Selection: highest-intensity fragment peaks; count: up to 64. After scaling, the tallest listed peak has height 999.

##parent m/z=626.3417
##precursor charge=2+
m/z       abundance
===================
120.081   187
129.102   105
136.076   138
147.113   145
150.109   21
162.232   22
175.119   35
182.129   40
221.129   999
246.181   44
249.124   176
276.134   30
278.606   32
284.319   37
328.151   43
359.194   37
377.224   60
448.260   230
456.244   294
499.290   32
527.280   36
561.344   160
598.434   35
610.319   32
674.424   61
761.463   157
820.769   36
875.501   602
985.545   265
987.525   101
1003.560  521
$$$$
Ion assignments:
mz,ion
147.113,y(1)
246.181,y(2)
377.224,y(3)
448.260,y(4)
561.344,y(5)
674.424,y(6)
761.463,y(7)
875.501,y(8)
1003.560,y(9)
249.124,b(2)
129.102,y(1)-H2O
985.545,y(9)-H2O
221.129,a(2)
276.134,internal FQ
120.081,Imm-F
Assignment: TFQNSLLAMVK
Probability: 0.99
Mods: none
Molecular formula: C56H94N14O16S
Error: -0.4 ppm
Share of listed intensity explained: 79%
Bond coverage: 9 of 10
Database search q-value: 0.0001
Protein: Uncharacterized protein LOC113493771 (LOC113493771, A0A7E5VH61)
Protein's organism: Trichoplusia ni
Residues the ladder does not order: T1-F2

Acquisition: The study covers Spodoptera frugiperda and Trichoplusia ni. Peptides were generated by digestion with trypsin. Multiply charged fragments may be listed at their singly charged m/z, since the data were charge-deconvoluted.